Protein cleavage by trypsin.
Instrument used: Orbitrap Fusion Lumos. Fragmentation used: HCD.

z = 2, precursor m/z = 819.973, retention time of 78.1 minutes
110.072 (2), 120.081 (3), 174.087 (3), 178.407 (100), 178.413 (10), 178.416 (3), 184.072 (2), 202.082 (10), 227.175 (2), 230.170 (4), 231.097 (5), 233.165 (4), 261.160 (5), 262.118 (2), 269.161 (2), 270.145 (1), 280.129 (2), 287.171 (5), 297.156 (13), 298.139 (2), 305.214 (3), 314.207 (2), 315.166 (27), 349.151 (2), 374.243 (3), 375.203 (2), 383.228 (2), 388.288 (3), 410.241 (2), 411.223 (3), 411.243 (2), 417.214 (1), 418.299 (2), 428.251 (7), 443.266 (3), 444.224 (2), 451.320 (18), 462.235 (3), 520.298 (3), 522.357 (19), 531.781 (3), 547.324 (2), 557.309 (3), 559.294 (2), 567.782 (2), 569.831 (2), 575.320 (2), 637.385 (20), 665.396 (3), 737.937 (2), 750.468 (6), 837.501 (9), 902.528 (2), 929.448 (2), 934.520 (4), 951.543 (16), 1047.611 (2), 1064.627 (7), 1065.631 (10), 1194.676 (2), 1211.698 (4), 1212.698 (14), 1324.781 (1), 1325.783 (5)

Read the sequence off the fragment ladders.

Precursor: m/z 819.973; charge: 2+; neutral mass: 1637.931 Da.

y ions read from the C-terminal end; the starting point is water plus a proton (19.018):
y1 451.320: +432.302 = K(+304.21)
y2 522.357: +71.037 = A
y3 637.385: +115.028 = D
y4 750.468: +113.083 = L/I
y5 837.501: +87.033 = S
y6 951.543: +114.042 = N
y7 1064.627: +113.084 = L/I
y8 1211.698: +147.071 = F
y9 1324.781: +113.083 = L/I
From the final y ion to the full peptide (MH+): 314.16 = a gap consistent with Q + W

b ladder, starting at 1.007 for a proton, read from the N-terminus:
b2 202.082: +201.075 = a gap consistent with N + S
b3 315.166: +113.084 = L/I
b4 428.251: +113.085 = L/I
b5 575.320: +147.069 = F

From these steps alone: [201.075 Da]LLFLNSLDAK[+304.2071]. L = Leu or Ile.

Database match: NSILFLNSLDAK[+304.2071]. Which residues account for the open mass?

201.075: NS, 201.075 by calculation
Calculated mass 1637.931 Da; observed 1637.931 Da.

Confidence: 99%
Explained peaks: 451.320 is y1 | 522.357 is y2 | 637.385 is y3 | 750.468 is y4 | 837.501 is y5 | 951.543 is y6 | 1064.627 is y7 | 1211.698 is y8 | 1324.781 is y9 | 202.082 is b2 | 315.166 is b3 | 428.251 is b4 | 575.320 is b5 | 934.520 is y6-NH3 | 1047.611 is y7-NH3 | 1194.676 is y8-NH3 | 184.072 is b2-H2O | 297.156 is b3-H2O | 298.139 is b3-NH3 | 410.241 is b4-H2O | 411.223 is b4-NH3 | 557.309 is b5-H2O | 174.087 is a2 | 287.171 is a3 | 547.324 is a5 | 227.175 is int(IL) | 233.165 is int(LF-CO) | 261.160 is int(LF) | 314.207 is int(SIL) | 374.243 is int(ILF) | 375.203 is int(FLN) | 462.235 is int(FLNS) | 120.081 is Imm-F | 305.214 is intact tag